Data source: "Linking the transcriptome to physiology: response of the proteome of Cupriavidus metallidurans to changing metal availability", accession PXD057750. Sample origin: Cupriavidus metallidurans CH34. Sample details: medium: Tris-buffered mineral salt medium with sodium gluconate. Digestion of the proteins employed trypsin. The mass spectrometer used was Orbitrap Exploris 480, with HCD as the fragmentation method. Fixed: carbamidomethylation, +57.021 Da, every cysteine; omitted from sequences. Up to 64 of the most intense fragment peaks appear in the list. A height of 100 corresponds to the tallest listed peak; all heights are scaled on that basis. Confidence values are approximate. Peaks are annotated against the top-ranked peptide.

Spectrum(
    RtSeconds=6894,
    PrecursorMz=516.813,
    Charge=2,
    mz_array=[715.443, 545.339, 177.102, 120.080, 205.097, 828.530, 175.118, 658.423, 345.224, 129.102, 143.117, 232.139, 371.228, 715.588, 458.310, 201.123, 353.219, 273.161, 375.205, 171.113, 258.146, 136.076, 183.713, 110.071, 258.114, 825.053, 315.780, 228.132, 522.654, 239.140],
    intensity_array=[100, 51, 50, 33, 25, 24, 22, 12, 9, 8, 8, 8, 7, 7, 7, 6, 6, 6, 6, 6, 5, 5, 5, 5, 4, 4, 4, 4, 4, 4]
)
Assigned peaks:
immonium F: 120.080
internal-IG-CO: 143.117
internal-IG: 171.113
y1: 175.118
a2: 177.102
internal-IS: 201.123
b2: 205.097
y2: 232.139
internal-GIS: 258.146
y3: 345.224
internal-IGIS: 371.228
b4: 375.205
y4: 458.310
y5: 545.339
y6: 658.423
y7: 715.443
y8: 828.530
Suggested sequence: GFIGISLIGR [confident, 99%]
Modifications: none
Theoretical neutral mass: 1031.6128 Da
Protein's organism: Cupriavidus metallidurans
Neutral mass: 1031.611 Da
Order taken from the database: G1-F2